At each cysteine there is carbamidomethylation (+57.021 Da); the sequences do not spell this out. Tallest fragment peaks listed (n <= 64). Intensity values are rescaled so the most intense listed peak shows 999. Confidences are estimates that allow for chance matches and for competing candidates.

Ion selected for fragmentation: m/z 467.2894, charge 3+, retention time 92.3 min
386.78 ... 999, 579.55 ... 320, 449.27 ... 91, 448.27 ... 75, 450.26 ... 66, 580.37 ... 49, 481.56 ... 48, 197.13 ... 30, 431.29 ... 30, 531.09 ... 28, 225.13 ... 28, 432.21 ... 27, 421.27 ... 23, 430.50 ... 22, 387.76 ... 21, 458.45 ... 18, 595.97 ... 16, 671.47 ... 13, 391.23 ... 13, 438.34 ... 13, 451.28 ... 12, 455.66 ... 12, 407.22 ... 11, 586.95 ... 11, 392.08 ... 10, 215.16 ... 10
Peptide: M[+15.9949]GLLQGLLRVRK
Assignment confidence: probable, 90%
Could also be: none in contention
Calculated mass: 1398.8493 Da
Backbone bonds with an ion: 2 of 11
Source protein: Solute carrier family 13 member 4 (SLC13A4, Q9UKG4)
Location: 1-12
Peak labels:
421.27 y7++
431.29 b4

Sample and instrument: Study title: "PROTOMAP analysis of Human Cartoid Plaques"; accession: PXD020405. Taxon: Homo sapiens. The sample: material: carotid atherosclerotic plaque tissue; clinical group: carotid atherosclerosis; method: SDS-PAGE in-gel tryptic digest, label-free LC-MS/MS; fraction: gel band 7. Proteolytic enzyme: trypsin. Fragmentation type: CID. Fragment masses are of low resolution, good to about 0.5 m/z.